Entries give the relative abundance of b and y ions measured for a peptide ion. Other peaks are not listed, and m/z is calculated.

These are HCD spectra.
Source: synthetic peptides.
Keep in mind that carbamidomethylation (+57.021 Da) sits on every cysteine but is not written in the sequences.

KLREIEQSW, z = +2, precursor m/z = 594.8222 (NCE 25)
205.097;380 "y1"
292.129;669 "y2"
385.232;60 "b6++"
398.287;40 "b3"
420.188;80 "y3"
449.261;370 "b7++"
492.777;999 "b8++"
527.330;50 "b4"
549.230;50 "y4"
640.414;190 "b5"
769.457;370 "b6"
791.357;10 "y6"
897.515;709 "b7"
947.458;110 "y7"
984.547;380 "b8"
1060.542;130 "y8"

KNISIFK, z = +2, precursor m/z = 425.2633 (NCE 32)
147.113;799 "y1"
243.145;108 "b2"
294.181;999 "y2"
356.229;123 "b3"
407.265;200 "y3"
443.261;154 "b4"
494.297;523 "y4"
556.345;292 "b5"
607.381;430 "y5"
703.414;92 "b6"
721.424;984 "y6"

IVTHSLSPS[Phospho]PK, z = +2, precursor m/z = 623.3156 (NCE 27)
147.113;140 "y1"
213.160;330 "b2"
244.166;519 "y2"
314.207;90 "b3"
451.266;120 "b4"
466.716;330 "y8++"
508.217;410 "y4"
517.239;999 "y9++"
538.298;100 "b5"
566.774;220 "y10++"
595.249;210 "y5"
651.382;90 "b6"
708.333;120 "y6"
738.414;240 "b7"
795.365;480 "y7"
932.424;210 "y8"
1002.466;90 "b9"
1033.471;509 "y9"
1132.540;80 "y10"

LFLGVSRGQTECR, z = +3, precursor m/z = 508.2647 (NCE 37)
175.119;160 "y1"
261.160;200 "b2"
335.150;240 "y2"
374.244;10 "b3"
453.714;20 "y7++"
464.192;20 "y3"
497.230;60 "y8++"
546.764;70 "y9++"
565.240;30 "y4"
575.275;739 "y10++"
631.817;999 "y11++"
693.298;10 "y5"
705.351;270 "y12++"
750.320;140 "y6"
773.467;10 "b7"
993.453;20 "y8"

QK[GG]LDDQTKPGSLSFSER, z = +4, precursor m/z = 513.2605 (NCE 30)
175.119;170 "y1"
269.635;110 "y4++"
304.162;90 "y2"
313.151;50 "y5++"
371.204;70 "b2"
391.194;999 "y3"
484.288;50 "b3"
490.246;50 "y9++"
538.262;789 "y4"
599.315;40 "b4"
625.294;879 "y5"
656.828;80 "b11++"
713.370;70 "b12++"
714.342;60 "b5"
738.378;30 "y6"
842.400;50 "b6"
943.448;100 "b7"
961.484;40 "y16++"
979.484;90 "y9"

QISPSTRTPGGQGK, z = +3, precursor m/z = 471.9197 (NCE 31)
147.113;80 "y1"
204.134;150 "y2"
242.150;50 "b2"
272.148;50 "y6++"
329.182;20 "b3"
332.193;10 "y3"
389.214;20 "y4"
400.722;20 "y8++"
446.236;50 "y5"
451.246;140 "y9++"
494.762;460 "y10++"
541.783;20 "b11++"
543.289;999 "y6"
586.805;969 "y12++"
634.323;40 "b13++"
643.347;40 "y13++"
644.336;50 "y7"
901.485;10 "y9"
988.517;40 "y10"

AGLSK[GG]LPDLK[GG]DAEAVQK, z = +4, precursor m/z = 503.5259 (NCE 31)
129.066;60 "b2"
147.113;140 "y1"
187.624;10 "y3++"
223.142;20 "y4++"
242.150;70 "b3"
275.171;140 "y2"
286.164;20 "b5++"
329.182;30 "b4"
374.240;80 "y3"
445.277;220 "y4"
456.249;30 "b11+++"
501.764;90 "y8++"
558.306;90 "y9++"
571.320;210 "b5"
574.320;140 "y5"
590.651;30 "y14+++"
615.820;50 "y10++"
628.346;20 "y15+++"
645.357;110 "y6"
647.353;30 "y16+++"
664.346;999 "y11++"
684.404;150 "b6"
720.888;70 "y12++"
760.384;250 "y7"
885.473;50 "y14++"
1002.521;60 "y8"
1327.685;30 "y11"

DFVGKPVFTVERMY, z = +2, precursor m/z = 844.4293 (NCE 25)
182.081;20 "y1"
263.103;260 "b2"
362.171;180 "b3"
419.193;110 "b4"
469.223;20 "y3"
547.287;70 "b5"
571.289;20 "y9++"
598.265;20 "y4"
635.337;70 "y10++"
644.340;20 "b6"
663.847;140 "y11++"
688.372;40 "b12++"
697.334;40 "y5"
713.382;130 "y12++"
743.409;30 "b7"
753.892;80 "b13++"
786.916;140 "y13++"
798.381;50 "y6"
890.477;20 "b8"
945.450;60 "y7"
1044.518;20 "y8"
1141.571;999 "y9"
1326.688;60 "y11"

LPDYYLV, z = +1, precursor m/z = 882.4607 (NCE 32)
211.144;180 "b2"
231.170;130 "y2"
326.171;879 "b3"
489.234;719 "b4"
557.297;100 "y4"
652.298;999 "b5"
765.382;250 "b6"
769.377;130 "y6"

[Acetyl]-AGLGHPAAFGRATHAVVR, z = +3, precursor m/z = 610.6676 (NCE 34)
171.076;20 "b2"
175.119;90 "y1"
274.187;10 "y2"
284.160;60 "b3"
341.182;30 "b4"
444.293;10 "y4"
478.241;80 "b5"
483.783;10 "y9++"
557.317;10 "y10++"
581.352;10 "y5"
592.836;30 "y11++"
628.355;60 "y12++"
676.881;999 "y13++"
682.399;10 "y6"
745.410;80 "y14++"
753.437;20 "y7"
773.921;240 "y15++"
830.463;10 "y16++"
858.974;30 "y17++"

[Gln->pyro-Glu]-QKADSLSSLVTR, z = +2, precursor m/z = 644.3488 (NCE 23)
175.119;90 "y1"
240.134;340 "b2"
276.167;310 "y2"
311.171;170 "b3"
375.235;180 "y3"
426.198;420 "b4"
488.319;130 "y4"
513.230;140 "b5"
575.351;330 "y5"
626.314;280 "b6"
662.383;999 "y6"
713.346;80 "b7"
775.467;310 "y7"
862.499;490 "y8"
913.463;110 "b9"
977.526;420 "y9"
1012.531;100 "b10"
1048.563;390 "y10"